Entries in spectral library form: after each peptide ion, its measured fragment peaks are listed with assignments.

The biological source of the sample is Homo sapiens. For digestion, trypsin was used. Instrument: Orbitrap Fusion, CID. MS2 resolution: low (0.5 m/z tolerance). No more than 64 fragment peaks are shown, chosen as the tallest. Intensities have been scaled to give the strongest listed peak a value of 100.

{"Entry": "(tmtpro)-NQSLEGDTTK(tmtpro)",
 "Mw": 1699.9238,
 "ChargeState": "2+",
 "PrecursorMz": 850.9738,
 "ions": [[419.30,11,"b1"],[451.31,25,"y1"],[547.33,18,"b2"],[552.42,14,"y2"],[634.28,22,"b3"],[635.43,14],[653.45,85,"y3"],[654.49,14,"y3 isotope"],[676.38,16],[684.52,14],[686.88,15],[709.65,28],[711.22,19],[740.45,12],[747.52,23,"b4"],[756.85,29],[778.59,28],[805.61,10],[806.57,11],[819.70,14],[824.12,11],[825.46,49,"y5"],[826.51,14,"y5 isotope"],[828.79,12],[829.80,19],[832.24,15],[833.42,45],[841.85,55,"prec-18^2+"],[842.47,55],[876.52,47,"b5"],[877.41,14,"b5 isotope"],[899.71,17],[930.38,12],[933.35,13],[950.35,13],[954.40,27,"y6"],[955.37,12,"y6 isotope"],[960.55,14],[1025.85,21],[1026.95,11],[1048.55,100,"b7"],[1049.56,26],[1065.92,26],[1066.74,19],[1067.71,12],[1081.42,11],[1082.40,20],[1149.51,11,"b8"],[1154.63,23,"y8"],[1155.50,18,"y8 isotope"],[1250.61,16,"b9"],[1282.87,13],[1396.67,11],[1471.66,21],[1526.63,11],[1527.91,14],[1540.81,17],[1541.80,53],[1542.76,42],[1543.79,45],[1544.77,72],[1545.82,70],[1546.79,64],[1547.74,34]]}
Probability correct: 99%

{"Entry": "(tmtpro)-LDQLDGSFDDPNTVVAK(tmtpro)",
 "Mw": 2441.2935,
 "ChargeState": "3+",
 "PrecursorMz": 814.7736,
 "ions": [[451.33,21,"y1"],[452.34,4,"y1 isotope"],[508.13,12],[509.29,2],[516.70,5],[517.44,4],[521.36,2],[522.38,40,"y2"],[523.37,9,"y2 isotope"],[574.41,2],[602.90,2],[620.56,3],[621.46,53,"y3"],[622.42,14,"y3 isotope"],[623.46,3],[661.45,2,"b3"],[696.53,2],[706.16,2],[720.58,6,"y4"],[721.53,2,"y4 isotope"],[774.40,3,"b4"],[775.46,2,"b4 isotope"],[777.52,2,"y12^2+"],[788.06,2],[789.29,2],[794.55,2],[798.41,2],[801.44,2],[802.73,4],[803.47,5],[806.14,2],[853.18,14,"b13-18^2+"],[854.12,4],[862.14,23,"b13^2+"],[862.99,4],[863.78,2],[880.70,2],[888.73,2],[889.63,8,"b5"],[890.53,2,"b5 isotope"],[893.76,8],[894.58,2],[902.62,100,"b14-18^2+"],[903.51,24],[911.66,27,"b14^2+"],[912.54,8],[952.28,13,"b15-18^2+"],[953.11,5],[961.20,44,"b15^2+"],[962.05,18],[963.27,2],[987.70,6,"b16-18^2+"],[988.56,2],[996.75,24,"b16^2+"],[997.60,7],[1032.63,3,"y7"],[1033.55,4,"b7"],[1034.54,2,"b7 isotope"],[1069.73,2],[1180.73,2,"b8"],[1295.67,3,"b9"],[1410.74,10,"b10"],[1411.69,7,"b10 isotope"],[1412.68,3]]}
Probability correct: 99%

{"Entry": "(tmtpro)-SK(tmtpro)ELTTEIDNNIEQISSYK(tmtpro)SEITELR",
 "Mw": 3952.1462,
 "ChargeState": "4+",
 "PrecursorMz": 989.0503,
 "ions": [[533.73,4],[584.39,4,"b5^2+"],[626.24,4],[699.57,18,"b7^2+"],[721.69,7],[740.42,6],[756.05,11,"b8^2+"],[756.81,5],[757.48,9],[765.57,6,"y10^2+"],[809.20,7],[813.40,15,"b9^2+"],[814.14,10],[847.42,5,"y7"],[852.41,11],[853.42,11],[870.54,17,"b10^2+"],[871.30,5],[921.28,5],[927.84,16,"b11^2+"],[929.76,10,"y13^2+ or y21^3+"],[935.97,4],[948.24,4],[970.76,4],[971.65,7],[975.68,6],[978.43,7],[980.78,6],[1050.92,5,"y15^2+"],[1095.13,7],[1096.22,5],[1108.85,16],[1113.35,11],[1146.29,7],[1156.31,4],[1164.91,27,"y17^2+"],[1169.29,11,"b15^2+"],[1217.32,18],[1222.49,10,"y18^2+"],[1223.16,7],[1242.22,8],[1253.03,4],[1253.96,4],[1255.49,5],[1260.38,19,"b25^3+"],[1261.34,30],[1262.13,8],[1265.30,7],[1266.12,60],[1267.00,100],[1268.04,21],[1270.13,8,"y19-17^2+ or y19-18^2+"],[1275.40,6],[1276.21,5],[1278.95,12,"y19^2+"],[1279.82,7],[1280.75,5],[1329.94,5],[1343.46,5,"y20^2+"],[1444.74,9,"y22^2+"],[1501.74,5],[1617.84,7],[1813.71,5],[1823.22,13]]}
Probability correct: 99%